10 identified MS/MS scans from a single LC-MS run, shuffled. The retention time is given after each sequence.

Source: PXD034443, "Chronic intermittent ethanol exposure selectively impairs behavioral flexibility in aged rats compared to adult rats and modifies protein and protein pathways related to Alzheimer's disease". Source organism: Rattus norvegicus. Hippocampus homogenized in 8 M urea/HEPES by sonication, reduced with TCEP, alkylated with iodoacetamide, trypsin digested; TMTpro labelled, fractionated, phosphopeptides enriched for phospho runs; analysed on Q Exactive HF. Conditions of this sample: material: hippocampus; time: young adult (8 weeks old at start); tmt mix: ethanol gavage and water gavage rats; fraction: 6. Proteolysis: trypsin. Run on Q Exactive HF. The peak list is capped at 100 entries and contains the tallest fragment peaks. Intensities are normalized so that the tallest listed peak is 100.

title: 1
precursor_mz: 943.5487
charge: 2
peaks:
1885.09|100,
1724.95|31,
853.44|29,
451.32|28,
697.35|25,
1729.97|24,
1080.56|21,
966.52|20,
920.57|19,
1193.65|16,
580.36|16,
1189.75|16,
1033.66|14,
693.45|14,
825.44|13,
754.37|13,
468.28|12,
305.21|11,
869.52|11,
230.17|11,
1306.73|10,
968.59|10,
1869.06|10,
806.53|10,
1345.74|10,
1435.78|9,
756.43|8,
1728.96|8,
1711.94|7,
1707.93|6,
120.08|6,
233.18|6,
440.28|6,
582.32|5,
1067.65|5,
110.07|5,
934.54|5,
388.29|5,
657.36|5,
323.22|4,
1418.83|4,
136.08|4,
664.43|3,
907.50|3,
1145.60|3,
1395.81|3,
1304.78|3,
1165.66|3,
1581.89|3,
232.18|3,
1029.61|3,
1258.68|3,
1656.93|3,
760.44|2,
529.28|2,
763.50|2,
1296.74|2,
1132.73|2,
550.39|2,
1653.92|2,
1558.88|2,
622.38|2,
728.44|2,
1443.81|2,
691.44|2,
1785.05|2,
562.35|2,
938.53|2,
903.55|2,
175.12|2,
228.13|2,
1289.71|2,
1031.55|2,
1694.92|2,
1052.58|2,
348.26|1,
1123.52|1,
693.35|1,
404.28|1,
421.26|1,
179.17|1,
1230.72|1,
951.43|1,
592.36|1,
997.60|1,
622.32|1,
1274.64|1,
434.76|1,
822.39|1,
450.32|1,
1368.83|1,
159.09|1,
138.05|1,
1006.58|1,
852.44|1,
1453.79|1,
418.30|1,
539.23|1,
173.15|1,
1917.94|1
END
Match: (+304.21)-YNDGVINLLEK(+304.21) (near certain)
Fragment assignments:
136.08: imm Y
228.13: int. IN
305.21: tag ion
440.28: a1
451.32: y1
468.28: b1
562.35: y2-H2O
580.36: y2
582.32: b2
693.45: y3
697.35: b3
754.37: b4
806.53: y4
825.44: a5
853.44: b5
903.55: y5-NH3
920.57: y5
934.54: prec-H2O^2
938.53: a6
966.52: b6
1033.66: y6
1052.58: a7
1080.56: b7
1132.73: y7
1165.66: a8
1189.75: y8
1193.65: b8
1289.71: b9-NH3
1304.78: y9
1306.73: b9
1418.83: y10
1435.78: b10
Elution time: 93.9 minutes

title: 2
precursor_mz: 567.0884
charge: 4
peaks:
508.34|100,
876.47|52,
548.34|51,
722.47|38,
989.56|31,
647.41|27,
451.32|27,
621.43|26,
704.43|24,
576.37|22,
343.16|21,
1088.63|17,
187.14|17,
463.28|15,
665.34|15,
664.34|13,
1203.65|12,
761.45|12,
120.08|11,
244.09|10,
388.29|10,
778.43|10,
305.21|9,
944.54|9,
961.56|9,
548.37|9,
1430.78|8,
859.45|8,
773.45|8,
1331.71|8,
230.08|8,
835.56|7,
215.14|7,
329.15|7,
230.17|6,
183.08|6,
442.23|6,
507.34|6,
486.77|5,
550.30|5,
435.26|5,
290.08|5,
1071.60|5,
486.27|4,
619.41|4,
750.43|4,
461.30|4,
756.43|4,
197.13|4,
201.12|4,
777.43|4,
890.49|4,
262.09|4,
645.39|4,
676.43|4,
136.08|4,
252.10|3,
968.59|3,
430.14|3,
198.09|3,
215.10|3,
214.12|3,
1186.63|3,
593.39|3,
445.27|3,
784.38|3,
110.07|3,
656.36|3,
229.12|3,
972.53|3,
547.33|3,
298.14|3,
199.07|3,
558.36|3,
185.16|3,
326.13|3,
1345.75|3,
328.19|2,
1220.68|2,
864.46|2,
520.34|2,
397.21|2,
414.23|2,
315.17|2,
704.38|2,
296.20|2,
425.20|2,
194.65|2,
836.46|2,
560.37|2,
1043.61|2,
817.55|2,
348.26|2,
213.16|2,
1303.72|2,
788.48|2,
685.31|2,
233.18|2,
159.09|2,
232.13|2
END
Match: DK(+304.21)VNDIVDQVITIGK(+304.21) (near certain)
Fragment assignments:
185.16: int. IV-CO
187.14: int. IT-CO
197.13: int. IT-H2O
201.12: int. DI-CO
213.16: int. IV
214.12: int. VN
215.10: int. VD
215.14: int. IT
229.12: int. DI
230.08: int. ND
244.09: int. DQ
305.21: tag ion
328.19: int. DIV
329.15: int. VND
343.16: int. NDI
442.23: int. VNDI
451.32: y1
486.27: b6-H2O^2
486.77: b6-NH3^2
508.34: y2
520.34: a2
548.34: b2
619.41: a3
621.43: y3
647.41: b3
722.47: y4
761.45: b4
817.55: y5-H2O
835.56: y5
859.45: b5-NH3
876.47: b5
961.56: a6
972.53: b6-NH3
989.56: b6
1071.60: b7-NH3
1088.63: b7
1186.63: b8-NH3
1203.65: b8
1303.72: a9
1331.71: b9
1430.78: b10
Elution time: 98.4 minutes

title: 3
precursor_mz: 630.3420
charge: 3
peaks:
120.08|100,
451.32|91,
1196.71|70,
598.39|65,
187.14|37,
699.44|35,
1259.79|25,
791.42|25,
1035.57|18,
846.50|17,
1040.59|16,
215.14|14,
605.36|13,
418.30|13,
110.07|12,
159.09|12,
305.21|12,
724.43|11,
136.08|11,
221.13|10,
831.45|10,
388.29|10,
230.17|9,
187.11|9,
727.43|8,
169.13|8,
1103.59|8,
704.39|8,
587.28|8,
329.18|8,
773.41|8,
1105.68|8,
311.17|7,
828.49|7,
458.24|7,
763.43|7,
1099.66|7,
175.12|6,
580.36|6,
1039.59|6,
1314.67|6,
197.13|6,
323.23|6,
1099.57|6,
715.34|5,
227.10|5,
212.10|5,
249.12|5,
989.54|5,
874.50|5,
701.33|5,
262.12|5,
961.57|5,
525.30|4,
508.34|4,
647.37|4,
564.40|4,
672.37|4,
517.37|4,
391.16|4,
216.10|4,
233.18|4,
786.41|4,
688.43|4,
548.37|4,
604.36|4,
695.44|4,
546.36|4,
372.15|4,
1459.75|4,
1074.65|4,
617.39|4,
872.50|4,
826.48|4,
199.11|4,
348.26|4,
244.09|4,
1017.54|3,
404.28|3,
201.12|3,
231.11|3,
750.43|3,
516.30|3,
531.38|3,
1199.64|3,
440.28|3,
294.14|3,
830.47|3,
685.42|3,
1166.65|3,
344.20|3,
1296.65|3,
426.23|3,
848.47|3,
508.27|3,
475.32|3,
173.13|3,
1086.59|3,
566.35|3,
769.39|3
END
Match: TLNPVFNEQFTFK(+304.21) (near certain)
Fragment assignments:
120.08: imm F
187.14: a2
197.13: b2-H2O
212.10: int. NP
215.14: b2
216.10: int. NE-CO
221.13: int. FT-CO
231.11: int. FT-H2O
244.09: int. NE
249.12: int. FT
262.12: int. FN
305.21: tag ion
311.17: b3-H2O
329.18: b3
344.20: int. PVF
372.15: int. NEQ
391.16: int. FNE
426.23: b4
451.32: y1
458.24: int. NPVF
508.27: b5-NH3
525.30: b5
587.28: int. PVFNE
598.39: y2
672.37: b6
699.44: y3
715.34: int. PVFNEQ
769.39: b7-NH3
786.41: b7
828.49: y4-H2O
846.50: y4
1086.59: y6-NH3
1199.64: y7-H2O
Elution time: 92.0 minutes

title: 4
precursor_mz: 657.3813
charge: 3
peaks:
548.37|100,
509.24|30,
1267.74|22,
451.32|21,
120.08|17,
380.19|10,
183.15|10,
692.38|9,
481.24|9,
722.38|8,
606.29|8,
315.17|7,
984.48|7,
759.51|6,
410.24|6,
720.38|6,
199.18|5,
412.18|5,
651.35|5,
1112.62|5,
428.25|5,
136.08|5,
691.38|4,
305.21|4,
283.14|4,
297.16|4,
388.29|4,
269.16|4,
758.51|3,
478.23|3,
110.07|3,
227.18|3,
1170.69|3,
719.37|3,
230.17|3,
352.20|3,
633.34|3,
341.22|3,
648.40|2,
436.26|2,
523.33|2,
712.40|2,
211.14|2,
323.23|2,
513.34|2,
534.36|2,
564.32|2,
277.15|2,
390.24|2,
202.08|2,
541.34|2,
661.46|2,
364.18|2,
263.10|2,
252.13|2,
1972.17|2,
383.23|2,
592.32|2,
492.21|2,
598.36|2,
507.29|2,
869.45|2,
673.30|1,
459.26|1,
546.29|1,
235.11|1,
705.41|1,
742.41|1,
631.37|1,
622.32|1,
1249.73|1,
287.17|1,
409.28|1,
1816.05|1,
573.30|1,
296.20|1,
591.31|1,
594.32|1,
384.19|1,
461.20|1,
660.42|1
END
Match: LINSLYPPGQEPIPK(+304.21) (near certain)
Fragment assignments:
136.08: imm Y
199.18: a2
227.18: b2
252.13: int. PPG
283.14: int. PGQ
297.16: int. INS-H2O
305.21: tag ion
315.17: int. INS
341.22: b3
380.19: int. PPGQ
410.24: b4-H2O
412.18: int. PGQE
428.25: b4
451.32: y1
478.23: int. NSLY
509.24: int. PPGQE
513.34: a5
523.33: b5-H2O
541.34: b5
548.37: y2
606.29: int. PPGQEP
622.32: int. PGQEPI
661.46: y3
758.51: y4
Elution time: 81.2 minutes

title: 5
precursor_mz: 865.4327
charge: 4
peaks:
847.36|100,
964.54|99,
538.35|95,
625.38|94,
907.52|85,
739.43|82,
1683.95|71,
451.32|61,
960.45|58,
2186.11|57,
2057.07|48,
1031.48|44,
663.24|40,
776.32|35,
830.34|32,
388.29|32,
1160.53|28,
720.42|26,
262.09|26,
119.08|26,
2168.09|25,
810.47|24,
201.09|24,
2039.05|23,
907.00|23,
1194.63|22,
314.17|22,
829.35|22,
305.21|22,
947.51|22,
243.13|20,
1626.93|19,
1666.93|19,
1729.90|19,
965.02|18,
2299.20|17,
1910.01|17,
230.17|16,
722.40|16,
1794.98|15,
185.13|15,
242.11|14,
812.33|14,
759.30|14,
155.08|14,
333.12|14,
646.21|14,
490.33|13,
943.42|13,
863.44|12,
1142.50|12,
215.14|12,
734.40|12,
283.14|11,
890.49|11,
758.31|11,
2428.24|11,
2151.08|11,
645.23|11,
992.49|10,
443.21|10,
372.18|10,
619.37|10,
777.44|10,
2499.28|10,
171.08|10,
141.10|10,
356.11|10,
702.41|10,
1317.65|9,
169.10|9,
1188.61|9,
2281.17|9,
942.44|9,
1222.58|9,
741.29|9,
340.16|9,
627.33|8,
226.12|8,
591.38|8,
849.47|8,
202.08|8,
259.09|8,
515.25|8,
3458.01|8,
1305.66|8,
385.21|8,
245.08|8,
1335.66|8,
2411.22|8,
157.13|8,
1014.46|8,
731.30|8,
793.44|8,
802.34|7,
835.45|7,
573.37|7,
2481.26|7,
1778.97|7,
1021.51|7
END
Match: TC(+57.02)ASNELALAELEEDEGK(+304.21)TEGPANSSK(+304.21) (near certain)
Fragment assignments:
141.10: int. PA-CO
155.08: int. GP
157.13: int. LA-CO
169.10: int. PA
185.13: int. LA
201.09: int. AE
202.08: int. SN
215.14: int. EL-CO
226.12: int. GPA
243.13: int. EL
245.08: int. ED
259.09: int. EE
262.09: b2
283.14: int. PAN
305.21: tag ion
314.17: int. ELA
333.12: b3
340.16: int. GPAN
372.18: int. ELE
385.21: int. ALAE
443.21: int. AELE
451.32: y1
490.33: int. GK(+304.21)
538.35: y2
573.37: int. GK(+304.21)T-H2O
591.38: int. GK(+304.21)T
619.37: int. EGK(+304.21)
625.38: y3
645.23: b6-H2O
646.21: b6-NH3
663.24: b6
720.42: int. EGK(+304.21)T
722.40: y4-NH3
734.40: int. DEGK(+304.21)
739.43: y4
758.31: b7-H2O
759.30: b7-NH3
776.32: b7
793.44: y5-NH3
810.47: y5
829.35: b8-H2O
830.34: b8-NH3
847.36: b8
890.49: y6-NH3
907.00: y12^2
907.52: y6
942.44: b9-H2O
943.42: b9-NH3
947.51: y7-NH3
960.45: b9
964.54: y7
1014.46: b10-NH3
1031.48: b10
1160.53: b11
1194.63: y9
1626.93: y10
1666.93: y11-NH3
1683.95: y11
1794.98: y12-H2O
1910.01: y13-H2O
2039.05: y14-H2O
2057.07: y14
2168.09: y15-H2O
2186.11: y15
2281.17: y16-H2O
2299.20: y16
2411.22: y17-NH3
2428.24: y17
2481.26: y18-H2O
2499.28: y18
Elution time: 74.2 minutes

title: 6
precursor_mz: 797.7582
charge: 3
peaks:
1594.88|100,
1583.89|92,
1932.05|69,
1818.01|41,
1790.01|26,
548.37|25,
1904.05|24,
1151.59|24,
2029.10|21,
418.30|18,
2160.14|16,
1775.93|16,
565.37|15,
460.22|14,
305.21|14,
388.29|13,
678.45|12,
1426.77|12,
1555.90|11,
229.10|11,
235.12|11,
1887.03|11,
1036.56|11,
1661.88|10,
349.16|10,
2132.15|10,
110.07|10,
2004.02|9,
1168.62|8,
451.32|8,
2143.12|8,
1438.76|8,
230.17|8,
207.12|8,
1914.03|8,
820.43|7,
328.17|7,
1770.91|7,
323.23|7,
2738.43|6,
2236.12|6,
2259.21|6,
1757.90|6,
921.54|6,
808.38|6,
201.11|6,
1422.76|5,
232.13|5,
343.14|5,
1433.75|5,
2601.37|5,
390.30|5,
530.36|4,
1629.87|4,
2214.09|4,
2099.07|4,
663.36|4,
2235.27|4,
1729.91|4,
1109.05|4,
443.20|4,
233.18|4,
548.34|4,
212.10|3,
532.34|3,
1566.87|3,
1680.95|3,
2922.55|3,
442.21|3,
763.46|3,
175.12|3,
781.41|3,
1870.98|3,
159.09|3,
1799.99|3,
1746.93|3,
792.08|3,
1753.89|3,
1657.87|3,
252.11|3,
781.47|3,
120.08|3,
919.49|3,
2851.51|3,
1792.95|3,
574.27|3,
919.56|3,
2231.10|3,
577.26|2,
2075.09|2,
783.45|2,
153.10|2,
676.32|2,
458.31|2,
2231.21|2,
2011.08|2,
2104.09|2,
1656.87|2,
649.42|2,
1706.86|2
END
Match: (+304.21)-LFLNEDDK(+304.21)PHNPMVN (near certain)
Fragment assignments:
110.07: imm H
120.08: imm F
201.11: int. PM-CO
207.12: int. PH-CO
212.10: int. NP
229.10: int. PM
232.13: y2
235.12: int. PH
252.11: int. HN
305.21: tag ion
328.17: int. PMV
343.14: int. NPM
349.16: int. PHN
390.30: a1
418.30: b1
442.21: y4-H2O
443.20: y4-NH3
460.22: y4
530.36: int. K(+304.21)P
548.34: int. DK(+304.21)
565.37: b2
574.27: y5
577.26: int. PHNPM
663.36: int. DDK(+304.21)
676.32: int. PHNPMV
678.45: b3
781.47: int. K(+304.21)PHN
783.45: b8-H2O^2
792.08: prec-NH3^3
808.38: y7
921.54: b5
1036.56: b6
1151.59: b7
1555.90: a8
1566.87: b8-NH3
1583.89: b8
1680.95: b9
1790.01: a10
1799.99: b10-H2O
1818.01: b10
1904.05: a11
1914.03: b11-H2O
1932.05: b11
2011.08: b12-H2O
2029.10: b12
2132.15: a13
2143.12: b13-NH3
2160.14: b13
2231.21: a14
2259.21: b14
Elution time: 77.9 minutes

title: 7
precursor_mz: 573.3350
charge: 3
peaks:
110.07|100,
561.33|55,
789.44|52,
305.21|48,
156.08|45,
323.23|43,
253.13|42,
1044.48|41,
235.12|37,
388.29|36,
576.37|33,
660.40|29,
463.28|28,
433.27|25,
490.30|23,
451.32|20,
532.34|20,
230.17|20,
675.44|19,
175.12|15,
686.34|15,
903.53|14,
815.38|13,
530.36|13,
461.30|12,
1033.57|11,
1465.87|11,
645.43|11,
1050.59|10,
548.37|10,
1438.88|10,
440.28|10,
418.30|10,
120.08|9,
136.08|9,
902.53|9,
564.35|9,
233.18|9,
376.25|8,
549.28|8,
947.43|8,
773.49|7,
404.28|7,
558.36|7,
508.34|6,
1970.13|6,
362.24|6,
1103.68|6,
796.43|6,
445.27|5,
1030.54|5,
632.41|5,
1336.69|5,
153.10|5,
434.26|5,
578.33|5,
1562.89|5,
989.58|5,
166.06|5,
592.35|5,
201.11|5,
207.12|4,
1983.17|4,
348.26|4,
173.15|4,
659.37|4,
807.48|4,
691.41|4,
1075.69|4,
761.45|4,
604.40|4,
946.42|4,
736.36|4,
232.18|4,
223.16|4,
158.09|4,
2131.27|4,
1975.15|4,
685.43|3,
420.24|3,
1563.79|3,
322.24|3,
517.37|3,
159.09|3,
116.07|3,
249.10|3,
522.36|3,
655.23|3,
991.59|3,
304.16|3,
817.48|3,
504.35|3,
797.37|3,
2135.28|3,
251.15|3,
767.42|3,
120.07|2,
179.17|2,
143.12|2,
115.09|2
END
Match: (+304.21)-GQAVELMK(+304.21)PH (near certain)
Fragment assignments:
110.07: imm H
156.08: y1
235.12: y2-H2O
253.13: y2
305.21: tag ion
362.24: b1
490.30: b2
561.33: b3
632.41: a4
660.40: b4
685.43: y3
761.45: a5
789.44: b5
902.53: b6
1033.57: b7
1465.87: b8
Elution time: 58.1 minutes

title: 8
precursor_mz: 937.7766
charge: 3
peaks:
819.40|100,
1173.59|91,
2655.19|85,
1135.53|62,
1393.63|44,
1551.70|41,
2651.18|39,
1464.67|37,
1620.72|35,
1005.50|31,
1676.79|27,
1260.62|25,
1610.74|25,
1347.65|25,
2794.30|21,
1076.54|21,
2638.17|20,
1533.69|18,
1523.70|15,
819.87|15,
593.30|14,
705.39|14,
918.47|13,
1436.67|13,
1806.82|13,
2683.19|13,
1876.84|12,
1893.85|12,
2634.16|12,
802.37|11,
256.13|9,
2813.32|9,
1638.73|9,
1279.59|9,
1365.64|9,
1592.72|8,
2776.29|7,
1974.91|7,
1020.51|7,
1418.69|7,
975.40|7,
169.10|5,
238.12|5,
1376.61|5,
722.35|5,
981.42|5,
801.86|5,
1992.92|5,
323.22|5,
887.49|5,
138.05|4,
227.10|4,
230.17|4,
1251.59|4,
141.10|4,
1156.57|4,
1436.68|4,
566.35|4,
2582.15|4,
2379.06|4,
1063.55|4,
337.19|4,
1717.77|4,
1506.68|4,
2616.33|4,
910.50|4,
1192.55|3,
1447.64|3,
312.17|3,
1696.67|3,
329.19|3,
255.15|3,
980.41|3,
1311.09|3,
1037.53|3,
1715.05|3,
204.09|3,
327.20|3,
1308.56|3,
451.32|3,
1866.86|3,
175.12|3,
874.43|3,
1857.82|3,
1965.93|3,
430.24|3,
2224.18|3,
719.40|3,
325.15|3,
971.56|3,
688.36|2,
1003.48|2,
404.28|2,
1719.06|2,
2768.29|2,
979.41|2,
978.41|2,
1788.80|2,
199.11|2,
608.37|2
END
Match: (+304.21)-ERDWEN(+0.98)GSNASSPASVPEYTGPR (near certain)
Fragment assignments:
141.10: int. PA-CO
169.10: int. PA
175.12: y1
199.11: int. PE-CO
227.10: int. PE
238.12: int. SPA-H2O
255.15: y2-NH3
256.13: int. SPA
312.17: y3-NH3
329.19: y3
430.24: y4
593.30: y5
688.36: b3-NH3
705.39: b3
722.35: y6
802.37: y7-NH3
819.40: y7
819.87: b12^2
874.43: b4-NH3
918.47: y8
1003.48: b5-NH3
1005.50: y9
1020.51: b5
1076.54: y10
1135.53: b6
1156.57: y11-NH3
1173.59: y11
1192.55: b7
1251.59: a8
1260.62: y12
1279.59: b8
1347.65: y13
1365.64: a9
1376.61: b9-NH3
1393.63: b9
1418.69: y14
1436.67: a10
1447.64: b10-NH3
1464.67: b10
1523.70: a11
1533.69: b11-H2O
1551.70: b11
1610.74: a12
1620.72: b12-H2O
1638.73: b12
1676.79: y17
1717.77: b13-H2O
1788.80: b14-H2O
1806.82: b14
1876.84: b15-NH3
1893.85: b15
1974.91: b16-H2O
1992.92: b16
Elution time: 58.0 minutes

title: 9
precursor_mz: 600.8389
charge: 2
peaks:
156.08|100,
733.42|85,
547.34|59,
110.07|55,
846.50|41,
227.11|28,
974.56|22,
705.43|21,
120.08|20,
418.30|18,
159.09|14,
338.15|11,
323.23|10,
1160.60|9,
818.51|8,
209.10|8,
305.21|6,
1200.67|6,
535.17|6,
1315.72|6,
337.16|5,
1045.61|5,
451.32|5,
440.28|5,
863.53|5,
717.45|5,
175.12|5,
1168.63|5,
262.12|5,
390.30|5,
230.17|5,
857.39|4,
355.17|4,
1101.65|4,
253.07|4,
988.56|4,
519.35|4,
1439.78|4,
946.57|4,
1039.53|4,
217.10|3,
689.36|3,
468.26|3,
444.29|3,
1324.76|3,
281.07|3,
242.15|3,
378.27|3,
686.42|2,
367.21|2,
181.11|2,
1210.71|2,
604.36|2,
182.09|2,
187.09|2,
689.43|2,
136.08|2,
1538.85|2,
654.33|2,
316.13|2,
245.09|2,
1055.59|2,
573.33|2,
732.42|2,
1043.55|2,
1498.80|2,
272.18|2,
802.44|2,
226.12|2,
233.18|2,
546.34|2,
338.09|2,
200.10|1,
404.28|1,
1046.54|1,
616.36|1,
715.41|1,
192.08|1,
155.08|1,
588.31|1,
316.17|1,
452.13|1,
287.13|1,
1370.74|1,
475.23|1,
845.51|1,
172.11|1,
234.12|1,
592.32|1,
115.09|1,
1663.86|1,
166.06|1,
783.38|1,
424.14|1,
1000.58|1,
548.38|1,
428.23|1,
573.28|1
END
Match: (+304.21)-LEWIQAH (near certain)
Fragment assignments:
110.07: imm H
156.08: y1
159.09: imm W
172.11: int. QA-CO
200.10: int. QA
209.10: y2-H2O
226.12: y4-NH3^2
227.11: y2
242.15: int. IQ
305.21: tag ion
316.13: int. EW
337.16: y3-H2O
338.15: y3-NH3
355.17: y3
390.30: a1
418.30: b1
428.23: int. WIQ
468.26: y4
519.35: a2
547.34: b2
592.32: prec-NH3^2
654.33: y5
705.43: a3
715.41: b3-H2O
733.42: b3
783.38: y6
818.51: a4
846.50: b4
946.57: a5
974.56: b5
1045.61: b6
1200.67: prec
Elution time: 79.8 minutes

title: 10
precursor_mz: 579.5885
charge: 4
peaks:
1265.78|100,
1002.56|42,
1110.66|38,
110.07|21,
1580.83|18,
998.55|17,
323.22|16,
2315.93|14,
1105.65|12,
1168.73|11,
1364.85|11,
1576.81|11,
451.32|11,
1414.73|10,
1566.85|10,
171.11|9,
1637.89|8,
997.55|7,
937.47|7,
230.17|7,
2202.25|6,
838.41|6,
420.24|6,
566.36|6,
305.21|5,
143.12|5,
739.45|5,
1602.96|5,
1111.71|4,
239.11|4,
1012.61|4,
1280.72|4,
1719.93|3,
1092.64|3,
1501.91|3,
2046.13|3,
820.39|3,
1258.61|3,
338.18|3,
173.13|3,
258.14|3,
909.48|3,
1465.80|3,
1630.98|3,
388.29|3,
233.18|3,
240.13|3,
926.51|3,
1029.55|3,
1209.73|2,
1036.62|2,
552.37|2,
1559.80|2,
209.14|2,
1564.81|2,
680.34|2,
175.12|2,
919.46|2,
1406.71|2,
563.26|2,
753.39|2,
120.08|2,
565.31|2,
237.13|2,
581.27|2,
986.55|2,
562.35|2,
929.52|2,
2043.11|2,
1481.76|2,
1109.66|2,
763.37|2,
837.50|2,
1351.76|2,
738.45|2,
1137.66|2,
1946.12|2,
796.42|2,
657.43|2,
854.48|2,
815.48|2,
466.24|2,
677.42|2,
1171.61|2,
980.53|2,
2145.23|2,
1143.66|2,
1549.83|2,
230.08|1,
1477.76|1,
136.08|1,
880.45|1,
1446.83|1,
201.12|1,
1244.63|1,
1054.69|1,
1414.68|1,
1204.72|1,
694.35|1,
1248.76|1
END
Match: IGSLDNITHVPGGGNK(+304.21)K(+304.21) (near certain)
Fragment assignments:
110.07: imm H
143.12: a2
171.11: b2
240.13: b3-H2O
258.14: b3
305.21: tag ion
338.18: int. THV
451.32: y1
466.24: int. NITH
565.31: b11-H2O^2
796.42: b8-H2O
1054.69: y4
1111.71: y5
1168.73: y6
1244.63: b13-NH3
1248.76: y7-NH3
1265.78: y7
1364.85: y8
1501.91: y9
1602.96: y10
2145.23: y15
2202.25: y16
Elution time: 52.1 minutes